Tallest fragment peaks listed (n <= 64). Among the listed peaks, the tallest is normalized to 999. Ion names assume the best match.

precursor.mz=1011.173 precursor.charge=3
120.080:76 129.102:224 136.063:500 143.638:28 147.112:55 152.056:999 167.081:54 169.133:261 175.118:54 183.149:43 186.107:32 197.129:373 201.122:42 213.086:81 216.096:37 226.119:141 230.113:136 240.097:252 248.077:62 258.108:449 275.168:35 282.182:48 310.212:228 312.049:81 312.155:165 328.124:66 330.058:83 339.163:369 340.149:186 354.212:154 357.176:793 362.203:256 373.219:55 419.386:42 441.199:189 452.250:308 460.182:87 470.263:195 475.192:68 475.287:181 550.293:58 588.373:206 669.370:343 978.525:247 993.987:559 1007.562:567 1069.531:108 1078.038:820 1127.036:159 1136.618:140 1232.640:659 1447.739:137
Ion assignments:
120.080 → F immonium
129.102 → y1-H2O
147.112 → y1
169.133 → PV-CO internal
197.129 → PV internal
201.122 → LS internal
216.096 → SQ internal
226.119 → PQ internal
230.113 → a2
240.097 → b2-H2O
258.108 → b2
275.168 → y2
282.182 → LPA internal
310.212 → VLP internal
339.163 → b3-H2O
340.149 → b3-NH3
354.212 → PQK internal
357.176 → b3
362.203 → y3
452.250 → b4-H2O
470.263 → b4
475.287 → y4
550.293 → b5-NH3
588.373 → y5
978.525 → y9
993.987 → y18-H3PO4²⁺
1078.038 → y20-H3PO4²⁺
1127.036 → y20²⁺
1232.640 → y23-H3PO4²⁺
Peptide matches: {"QEVLPVLPAPQKES[Phospho]AEQEGFADILSQK": "fairly high, 90%"}
Formula: C131H212N33O47P | Calculated monoisotopic mass: 3030.4951 Da | Matched intensity: 65% | Backbone bonds with an ion: 10 of 26 | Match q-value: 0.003 | From protein: Endoplasmic reticulum mannosyl-oligosaccharide 1,2-alpha-mannosidase (Man1b1, A2AJ15) | Position in protein: 89-115

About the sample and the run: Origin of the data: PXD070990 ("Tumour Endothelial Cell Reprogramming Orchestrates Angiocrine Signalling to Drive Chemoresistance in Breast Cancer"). Material from Mus musculus was analysed. Proteolysis was carried out with trypsin. MS/MS acquired on Q Exactive.